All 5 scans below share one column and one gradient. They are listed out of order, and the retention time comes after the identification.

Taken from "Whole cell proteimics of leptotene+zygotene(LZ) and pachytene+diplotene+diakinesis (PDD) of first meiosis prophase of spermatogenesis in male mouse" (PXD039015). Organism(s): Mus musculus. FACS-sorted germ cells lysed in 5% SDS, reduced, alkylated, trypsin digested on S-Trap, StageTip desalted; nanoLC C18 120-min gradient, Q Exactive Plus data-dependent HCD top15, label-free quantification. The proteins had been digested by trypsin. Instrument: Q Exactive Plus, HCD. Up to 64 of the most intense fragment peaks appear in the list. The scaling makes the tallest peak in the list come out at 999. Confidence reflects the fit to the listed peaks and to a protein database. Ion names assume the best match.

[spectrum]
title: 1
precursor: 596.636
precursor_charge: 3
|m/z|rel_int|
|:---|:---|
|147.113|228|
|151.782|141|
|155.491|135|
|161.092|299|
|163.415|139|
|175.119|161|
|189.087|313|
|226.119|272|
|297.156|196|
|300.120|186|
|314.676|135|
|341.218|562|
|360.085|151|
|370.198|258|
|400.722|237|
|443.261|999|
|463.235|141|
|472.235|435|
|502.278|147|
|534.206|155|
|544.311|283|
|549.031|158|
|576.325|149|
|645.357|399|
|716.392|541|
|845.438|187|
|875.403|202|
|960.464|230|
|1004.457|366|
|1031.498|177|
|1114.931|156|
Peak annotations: 147.113 -> y1 | 226.119 -> PQ internal | 297.156 -> PQA internal | 370.198 -> b6-H2O++ | 443.261 -> y4 | 472.235 -> b8++ | 544.311 -> y5 | 645.357 -> y6 | 716.392 -> y7 | 845.438 -> y8 | 960.464 -> y9 | 1031.498 -> y10
Top candidate: RKQNETADEATTPQAK, probability 99%
Recorded at 45.1 min

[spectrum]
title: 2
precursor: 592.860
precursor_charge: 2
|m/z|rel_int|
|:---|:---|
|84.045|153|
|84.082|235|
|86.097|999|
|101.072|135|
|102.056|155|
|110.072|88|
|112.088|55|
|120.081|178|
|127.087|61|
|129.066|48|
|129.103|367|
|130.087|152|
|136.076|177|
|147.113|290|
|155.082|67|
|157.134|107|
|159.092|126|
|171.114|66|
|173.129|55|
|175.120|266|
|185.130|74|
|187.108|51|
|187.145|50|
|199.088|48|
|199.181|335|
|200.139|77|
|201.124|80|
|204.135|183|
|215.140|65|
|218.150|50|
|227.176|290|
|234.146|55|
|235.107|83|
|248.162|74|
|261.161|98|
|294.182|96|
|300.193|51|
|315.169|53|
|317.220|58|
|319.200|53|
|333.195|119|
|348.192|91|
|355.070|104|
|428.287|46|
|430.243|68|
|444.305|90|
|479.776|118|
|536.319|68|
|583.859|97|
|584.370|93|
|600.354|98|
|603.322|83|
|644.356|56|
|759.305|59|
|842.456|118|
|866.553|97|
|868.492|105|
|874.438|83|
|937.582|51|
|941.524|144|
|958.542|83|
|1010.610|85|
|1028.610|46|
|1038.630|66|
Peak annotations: 86.097 -> imm(L/I) | 112.088 -> imm(R-NH3) | 175.120 -> y1 | 199.181 -> a2 | 227.176 -> b2 | 300.193 -> IVS internal | 430.243 -> y7++ | 444.305 -> y3 | 479.776 -> y8++ | 536.319 -> y9++ | 583.859 -> p-H2O++ | 842.456 -> y7-NH3 | 941.524 -> y8-NH3 | 958.542 -> y8 | 1010.610 -> b9
Top candidate: LIVSVNDLRR, probability 95%
Recorded at 87.9 min

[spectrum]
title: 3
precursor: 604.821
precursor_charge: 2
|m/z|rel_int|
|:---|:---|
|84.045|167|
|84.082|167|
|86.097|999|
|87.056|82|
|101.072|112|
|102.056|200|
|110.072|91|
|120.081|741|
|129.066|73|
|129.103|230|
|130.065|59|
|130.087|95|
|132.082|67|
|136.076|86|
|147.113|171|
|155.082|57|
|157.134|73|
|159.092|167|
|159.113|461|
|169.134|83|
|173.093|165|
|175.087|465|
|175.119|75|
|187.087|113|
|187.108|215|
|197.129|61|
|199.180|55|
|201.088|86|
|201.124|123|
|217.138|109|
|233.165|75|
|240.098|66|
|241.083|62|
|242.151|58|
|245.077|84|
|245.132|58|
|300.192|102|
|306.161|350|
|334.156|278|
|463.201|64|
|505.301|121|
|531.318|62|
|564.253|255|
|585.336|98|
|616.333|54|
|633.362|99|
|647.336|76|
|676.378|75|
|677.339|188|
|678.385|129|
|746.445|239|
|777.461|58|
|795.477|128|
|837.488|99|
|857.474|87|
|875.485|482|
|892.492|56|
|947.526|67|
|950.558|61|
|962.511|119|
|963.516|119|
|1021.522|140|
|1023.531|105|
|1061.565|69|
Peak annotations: 84.045 -> imm(E-H2O) | 84.082 -> imm(K-NH3) | 86.097 -> imm(L/I) | 101.072 -> imm(Q) | 102.056 -> imm(E) | 120.081 -> imm(F) | 129.103 -> y1-H2O | 130.087 -> y1-NH3 | 147.113 -> y1 | 159.092 -> imm(W) | 242.151 -> LQ internal | 306.161 -> a2 | 334.156 -> b2 | 463.201 -> b3 | 505.301 -> y5 | 616.333 -> y6-NH3 | 633.362 -> y6 | 746.445 -> y7 | 857.474 -> y8-H2O | 875.485 -> y8 | 1061.565 -> y9
Top candidate: FWELQGSTLK, probability 99%
Recorded at 103.6 min

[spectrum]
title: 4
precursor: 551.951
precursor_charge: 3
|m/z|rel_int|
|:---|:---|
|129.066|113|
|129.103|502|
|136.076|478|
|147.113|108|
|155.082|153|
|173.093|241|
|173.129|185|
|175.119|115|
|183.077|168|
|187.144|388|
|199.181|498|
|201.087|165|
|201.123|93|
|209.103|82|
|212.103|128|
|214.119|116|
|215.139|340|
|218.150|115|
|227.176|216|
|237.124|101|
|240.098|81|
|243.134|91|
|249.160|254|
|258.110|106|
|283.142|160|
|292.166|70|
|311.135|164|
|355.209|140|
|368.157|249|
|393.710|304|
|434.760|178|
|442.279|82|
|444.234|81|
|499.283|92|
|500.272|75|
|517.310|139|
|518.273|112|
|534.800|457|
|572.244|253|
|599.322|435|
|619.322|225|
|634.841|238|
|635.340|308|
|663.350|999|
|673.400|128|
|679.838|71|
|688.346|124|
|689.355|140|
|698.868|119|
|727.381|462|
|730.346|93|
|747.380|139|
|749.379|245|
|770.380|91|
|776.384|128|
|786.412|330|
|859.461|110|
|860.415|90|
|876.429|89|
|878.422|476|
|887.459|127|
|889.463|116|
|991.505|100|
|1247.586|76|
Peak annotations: 173.093 -> a2 | 175.119 -> y1 | 183.077 -> b2-H2O | 201.087 -> b2 | 240.098 -> b3-H2O | 258.110 -> b3 | 311.135 -> b4-H2O | 368.157 -> b5-H2O | 434.760 -> y9++ | 442.279 -> y4 | 499.283 -> y10++ | 534.800 -> y11++ | 599.322 -> y12++ | 634.841 -> y13++ | 663.350 -> y14++ | 698.868 -> y15++ | 727.381 -> y16++
Top candidate: EAGAGAEAEAGAARPLGR, probability 99%
Probably mixed in: LLENSSLNSK (2+), giving 147.113 -> y1 | 227.176 -> b2 | 635.340 -> y6 | 749.379 -> y7 | 878.422 -> y8 | 991.505 -> y9
Recorded at 71.2 min

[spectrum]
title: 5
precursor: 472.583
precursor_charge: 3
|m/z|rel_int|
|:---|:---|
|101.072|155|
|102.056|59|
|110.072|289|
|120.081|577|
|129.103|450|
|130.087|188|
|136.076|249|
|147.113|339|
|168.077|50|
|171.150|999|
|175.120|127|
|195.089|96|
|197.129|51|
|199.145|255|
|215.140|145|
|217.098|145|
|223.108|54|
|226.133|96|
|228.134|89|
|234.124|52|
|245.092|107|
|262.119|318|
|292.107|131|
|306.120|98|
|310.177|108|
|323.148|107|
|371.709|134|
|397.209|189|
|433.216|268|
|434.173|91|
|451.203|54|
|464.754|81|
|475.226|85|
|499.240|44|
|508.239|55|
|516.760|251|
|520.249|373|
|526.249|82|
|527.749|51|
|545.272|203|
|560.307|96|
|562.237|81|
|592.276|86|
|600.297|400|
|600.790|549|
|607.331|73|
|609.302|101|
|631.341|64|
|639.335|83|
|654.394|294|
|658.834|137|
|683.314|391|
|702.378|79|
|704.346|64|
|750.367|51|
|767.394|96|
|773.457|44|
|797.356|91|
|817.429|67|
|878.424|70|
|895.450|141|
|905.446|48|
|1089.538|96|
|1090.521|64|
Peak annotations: 101.072 -> imm(Q) | 102.056 -> imm(E) | 110.072 -> imm(H) | 129.103 -> y1-H2O | 130.087 -> y1-NH3 | 136.076 -> imm(Y) | 147.113 -> y1 | 171.150 -> a2 | 195.089 -> GH internal | 199.145 -> b2 | 228.134 -> VQ internal | 310.177 -> y2 | 323.148 -> QGH internal | 397.209 -> y3 | 451.203 -> QGHQ internal | 508.239 -> y4-H2O | 516.760 -> y8++ | 526.249 -> y4 | 545.272 -> y9++ | 600.297 -> y10-H2O++ | 600.790 -> y10-NH3++ | 609.302 -> y10++ | 639.335 -> y5 | 658.834 -> y11++ | 750.367 -> y6-NH3 | 767.394 -> y6 | 878.424 -> y7-NH3 | 895.450 -> y7 | 1089.538 -> y9
Top candidate: VVQGHQQLESYK, probability 99%
Probably mixed in: FNYSGSGGR (2+), giving 175.120 -> y1 | 262.119 -> b2 | 433.216 -> y5 | 520.249 -> y6 | 683.314 -> y7 | 797.356 -> y8
Recorded at 60.6 min